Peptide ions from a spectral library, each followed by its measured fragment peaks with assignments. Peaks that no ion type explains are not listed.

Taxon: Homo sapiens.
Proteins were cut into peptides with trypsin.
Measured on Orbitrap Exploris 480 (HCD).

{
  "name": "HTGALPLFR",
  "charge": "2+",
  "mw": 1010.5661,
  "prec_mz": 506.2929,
  "x": [110.071, 120.081, 158.093, 175.119, 211.121, 239.116, 497.287, 515.299, 645.416, 773.468, 874.518],
  "RelativeIntensity": [100.0, 20.7, 3.2, 18.1, 6.3, 24.1, 39.1, 4.7, 4.2, 38.3, 36.9],
  "label": ["imm(H)", "imm(F)", "y1-NH3", "y1", "a2", "b2", "prec-H2O²⁺", "y4-NH3", "y5", "y7", "y8"]
}
Match confidence: good